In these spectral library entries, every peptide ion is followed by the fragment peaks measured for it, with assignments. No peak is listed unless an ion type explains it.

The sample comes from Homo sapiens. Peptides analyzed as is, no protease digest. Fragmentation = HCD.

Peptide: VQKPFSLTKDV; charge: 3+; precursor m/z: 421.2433
120.081(315) [immonium F]
228.135(253) [b2+]
233.114(239) [y2+]
332.161(268) [int(PFS)]
345.179(130) [int(TKD)]
361.208(474) [y3+]
445.246(172) [int(PFSL)]
453.753(217) [y8++]
462.256(512) [y4+]
517.800(207) [y9++]
518.300(242) [y9++ isotope]
546.294(238) [int(PFSLT)]
572.820(176) [b10++]
573.319(299) [y10-NH3++]
575.342(206) [y5+]
662.369(259) [y6+]
674.386(313) [int(PFSLTK)]
809.452(122) [y7+]
888.484(210) [y8-H2O+]
906.493(999) [y8+]
How sure: secure, 99%

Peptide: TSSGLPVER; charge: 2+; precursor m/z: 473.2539
161.092(325) [a2+]
171.076(74) [b2-H2O+]
175.119(330) [y1+]
189.087(189) [b2+]
214.082(55) [int(SSG-H2O)]
232.095(46) [int(SSG)]
250.645(100) [y4++]
258.108(52) [b3-H2O+]
315.129(66) [b4-H2O+]
483.259(70) [y4-NH3+]
500.283(999) [y4+]
613.369(64) [y5+]
670.388(277) [y6+]
757.421(784) [y7+]
826.440(47) [y8-H2O+]
844.452(143) [y8+]
How sure: secure, 99%

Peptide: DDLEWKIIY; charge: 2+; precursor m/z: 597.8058
136.076(999) [immonium Y]
182.081(701) [y1+]
231.062(218) [b2+]
295.169(149) [y2+]
473.189(254) [b4+]
659.270(226) [b5+]
722.420(158) [y5+]
900.449(656) [b7+]
How sure: secure, 99%

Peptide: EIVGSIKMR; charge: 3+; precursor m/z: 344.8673
117.066(63) [int(GS-CO)]
129.102(384) [int(VG-CO)]
145.061(96) [int(GS)]
157.097(154) [int(VG)]
158.092(49) [y1-NH3+]
175.119(371) [y1+]
215.139(283) [a2+]
217.632(40) [y3++]
225.122(45) [b2-H2O+]
226.118(69) [int(VGS-H2O)]
244.129(87) [int(VGS)]
274.174(161) [y4++]
289.135(59) [y2-NH3+]
306.160(386) [y2+]
317.689(238) [y5++]
337.195(291) [y6-H2O++]
386.728(66) [y7-H2O++]
395.735(200) [y7++]
417.227(72) [y3-NH3+]
434.255(999) [y3+]
547.340(348) [y4+]
634.373(276) [y5+]
673.377(51) [y6-H2O+]
674.372(79) [y6-NH3+]
691.391(758) [y6+]
How sure: secure, 99%

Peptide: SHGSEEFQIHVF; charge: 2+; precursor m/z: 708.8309
110.072(636) [immonium H]
197.104(156) [a2+]
225.098(999) [b2+]
237.135(249) [int(HV)]
265.155(131) [y2+]
282.120(164) [b3+]
402.213(301) [y3+]
515.297(78) [y4+]
576.757(469) [b10++]
626.291(88) [b11++]
627.241(113) [b6+]
665.321(112) [y11++]
774.302(107) [b7+]
902.364(413) [b8+]
987.458(107) [a9+]
1015.450(623) [b9+]
1192.560(299) [y10+]
How sure: secure, 99%